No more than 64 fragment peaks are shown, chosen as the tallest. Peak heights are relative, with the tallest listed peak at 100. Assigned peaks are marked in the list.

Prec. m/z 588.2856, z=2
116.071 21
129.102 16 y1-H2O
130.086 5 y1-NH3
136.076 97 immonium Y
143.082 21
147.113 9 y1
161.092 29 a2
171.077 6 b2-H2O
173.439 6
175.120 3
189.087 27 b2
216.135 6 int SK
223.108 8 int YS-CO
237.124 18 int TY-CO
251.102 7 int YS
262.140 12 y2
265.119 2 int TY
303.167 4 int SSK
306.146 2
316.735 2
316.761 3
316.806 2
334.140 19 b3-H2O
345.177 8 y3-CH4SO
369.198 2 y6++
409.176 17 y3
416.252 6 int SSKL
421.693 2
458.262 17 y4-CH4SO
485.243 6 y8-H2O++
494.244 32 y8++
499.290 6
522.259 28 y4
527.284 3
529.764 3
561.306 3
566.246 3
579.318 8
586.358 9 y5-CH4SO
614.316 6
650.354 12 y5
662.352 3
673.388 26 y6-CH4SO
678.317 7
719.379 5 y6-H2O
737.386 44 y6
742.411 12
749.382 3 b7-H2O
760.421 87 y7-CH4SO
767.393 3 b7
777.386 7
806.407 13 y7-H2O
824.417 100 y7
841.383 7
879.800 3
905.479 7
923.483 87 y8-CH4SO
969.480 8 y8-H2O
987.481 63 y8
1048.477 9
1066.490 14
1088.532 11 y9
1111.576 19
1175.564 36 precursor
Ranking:
  STYSSKLM[Oxidation]DK 99%
Modified residues: oxidation on M8
Elemental formula: C49H82N12O19S
Error: +2.3 ppm
Intensity explained: 83%
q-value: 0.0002
Protein: DNA-directed RNA polymerase III subunit RPC5 (POLR3E, Q9NVU0)

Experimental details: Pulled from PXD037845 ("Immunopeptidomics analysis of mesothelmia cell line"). Species of origin: Homo sapiens. Protease digestion: not performed. MS instrument: Orbitrap Fusion.